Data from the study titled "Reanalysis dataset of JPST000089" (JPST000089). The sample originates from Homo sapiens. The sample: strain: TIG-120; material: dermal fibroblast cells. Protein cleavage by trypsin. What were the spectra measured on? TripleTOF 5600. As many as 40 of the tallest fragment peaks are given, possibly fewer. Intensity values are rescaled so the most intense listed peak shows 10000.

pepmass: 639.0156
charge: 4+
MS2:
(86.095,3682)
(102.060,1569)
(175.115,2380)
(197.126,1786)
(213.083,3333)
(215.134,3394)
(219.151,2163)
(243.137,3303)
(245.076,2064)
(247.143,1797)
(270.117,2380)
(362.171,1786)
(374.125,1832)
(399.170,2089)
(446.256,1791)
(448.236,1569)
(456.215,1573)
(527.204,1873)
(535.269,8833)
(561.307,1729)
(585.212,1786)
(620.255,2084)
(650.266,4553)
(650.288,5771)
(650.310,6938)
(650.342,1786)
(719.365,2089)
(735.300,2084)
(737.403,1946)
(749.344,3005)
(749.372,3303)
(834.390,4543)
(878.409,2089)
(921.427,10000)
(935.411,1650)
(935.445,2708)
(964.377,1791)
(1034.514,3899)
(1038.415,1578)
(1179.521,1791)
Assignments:
175.115 y1 +R
448.236 y3 +C(+57.02)L
535.269 y4 +S
650.288 y5 +D
749.372 y6 +V
878.409 y7 +E
935.411 y8 +G
1179.521 y10 +DE
247.143 b2 +FV
362.171 b3 +D
620.255 b5 +EE
735.300 b6 +D
964.377 b9 +GGD
219.151 a2
374.125 int DEE
86.095 imm L/I
Top candidate: FVDEEDGGDGQAGPDEGEVDSC(+57.02)LR - confident
Calculated mass: 2552.0245 Da; Precursor error: +3.4 ppm; Intensity explained: 38%; Bonds covered: 13 of 23; Protein match: Actin-related protein 2/3 complex subunit 5 (ARPC5, O15511); Neutral mass: 2552.033 Da